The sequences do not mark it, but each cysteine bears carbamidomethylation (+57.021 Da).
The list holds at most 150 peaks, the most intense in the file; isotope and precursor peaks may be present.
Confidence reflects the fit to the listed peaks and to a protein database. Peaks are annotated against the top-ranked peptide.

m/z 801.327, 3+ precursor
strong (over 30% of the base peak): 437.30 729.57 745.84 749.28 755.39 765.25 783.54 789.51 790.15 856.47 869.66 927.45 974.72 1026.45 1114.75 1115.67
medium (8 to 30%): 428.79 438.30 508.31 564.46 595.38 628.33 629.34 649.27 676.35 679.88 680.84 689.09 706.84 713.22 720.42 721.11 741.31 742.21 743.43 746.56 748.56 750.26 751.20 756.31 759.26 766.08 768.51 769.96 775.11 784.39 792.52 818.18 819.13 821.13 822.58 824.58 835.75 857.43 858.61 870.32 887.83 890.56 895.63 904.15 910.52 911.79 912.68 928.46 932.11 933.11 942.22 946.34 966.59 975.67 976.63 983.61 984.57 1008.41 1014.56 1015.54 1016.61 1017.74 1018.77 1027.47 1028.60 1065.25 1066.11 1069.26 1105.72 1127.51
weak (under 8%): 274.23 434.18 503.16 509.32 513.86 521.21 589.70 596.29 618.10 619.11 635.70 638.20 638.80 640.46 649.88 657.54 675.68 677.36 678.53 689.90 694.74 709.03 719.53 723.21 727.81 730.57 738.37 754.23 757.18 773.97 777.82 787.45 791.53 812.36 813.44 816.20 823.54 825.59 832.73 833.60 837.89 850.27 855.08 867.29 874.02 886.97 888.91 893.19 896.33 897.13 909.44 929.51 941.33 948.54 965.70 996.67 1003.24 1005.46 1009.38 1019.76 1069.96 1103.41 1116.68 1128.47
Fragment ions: 274.23 y2, 434.18 b3, 437.30 y3, 438.30 y3 isotope, 508.31 y4, 509.32 y4 isotope, 521.21 b4, 564.46 b10++, 595.38 y5, 596.29 y5 isotope, 689.09 y12++, 729.57 b13-H2O++ or y13-H2O++, 741.31 b6, 755.39 y6, 756.31 y6 isotope, 812.36 b7, 824.58 b15++, 856.47 y7, 857.43 y7 isotope, 927.45 y8, 928.46 y8 isotope, 983.61 b18++, 1008.41 b9-H2O, 1009.38 b9-H2O isotope, 1014.56 y9, 1015.54 y9 isotope, 1026.45 b9, 1027.47 b9 isotope, 1114.75 b20++, 1127.51 b10
Proposed peptide: CSWSGYADVTCTSATCSAYVR (prob. 99%)
PTMs: only the fixed ones | Chemical formula: C99H148N28O36S3 | Calculated monoisotopic mass: 2400.9773 Da | Explained intensity: 27% | Bond coverage: 15 of 20 | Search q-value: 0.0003 | Order not fixed by the main ion series: C1-W3, G5-Y6, D8-V9, C11-T12

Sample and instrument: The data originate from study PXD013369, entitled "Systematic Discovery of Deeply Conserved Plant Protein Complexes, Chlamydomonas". The sample was prepared from Chlamydomonas reinhardtii. Conditions of this sample: run type: fraction series; strain: UTEX 2337 (cell wall-less); material: whole cells; extract: nuclear extract (CelLytic PN kit); method: size exclusion fractionation (BioSep-SEC-s4000), Orbitrap Fusion; fraction: 34. Digested with trypsin. Fragment m/z values are accurate only to about 0.5.